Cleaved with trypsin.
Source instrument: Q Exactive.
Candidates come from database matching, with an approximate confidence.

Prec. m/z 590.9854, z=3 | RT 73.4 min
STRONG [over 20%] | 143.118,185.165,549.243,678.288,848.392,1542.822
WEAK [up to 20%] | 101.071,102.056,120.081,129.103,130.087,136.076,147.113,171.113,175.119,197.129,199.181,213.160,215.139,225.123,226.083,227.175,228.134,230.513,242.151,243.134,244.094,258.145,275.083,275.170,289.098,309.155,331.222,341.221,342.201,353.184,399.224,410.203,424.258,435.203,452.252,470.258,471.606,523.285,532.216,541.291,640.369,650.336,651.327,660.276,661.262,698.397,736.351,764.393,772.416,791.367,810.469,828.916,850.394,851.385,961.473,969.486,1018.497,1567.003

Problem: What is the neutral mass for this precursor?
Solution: It comes to 1769.934 Da, via (m/z − 1.00728) × 3.

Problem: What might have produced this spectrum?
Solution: {"LVEIQGLGIGLENC(cam)QK": "high, 98%"}

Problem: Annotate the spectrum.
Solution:
immonium Q 101.071
immonium E 102.056
y1-H2O+ 129.103
y1-NH3+ 130.087
internal GL-CO 143.118
y1+ 147.113
internal GL 171.113
a2+ 185.165
b2+ 213.160
internal EI-CO 215.139
internal EI-H2O 225.123
internal EN-H2O 226.083
internal GLG 228.134
internal IQ 242.151
internal EI 243.134
internal EN 244.094
y2-NH3+ 258.145
internal NC(cam) 275.083
y2+ 275.170
internal C(cam)Q 289.098
b3+ 342.201
y3+ 435.203
internal VEIQ 470.258
y4-NH3+ 532.216
y4+ 549.243
b6+ 640.369
y5-H2O+ 660.276
y5-NH3+ 661.262
y5+ 678.288
y6+ 791.367
b8+ 810.469
y7+ 848.392
y8+ 961.473
y9+ 1018.497

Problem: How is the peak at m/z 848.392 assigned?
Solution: What appears at m/z 848.392 is y7+, namely the last 7 residues (GLENCQK), charge 1+.

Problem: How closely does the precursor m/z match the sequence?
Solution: Expected m/z 590.9855; deviation -0.1 ppm.

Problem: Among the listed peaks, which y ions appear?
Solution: y1, y2, y3, y4, y5, y6, y7, y8 and y9.

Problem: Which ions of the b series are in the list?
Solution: b2, b3, b6 and b8.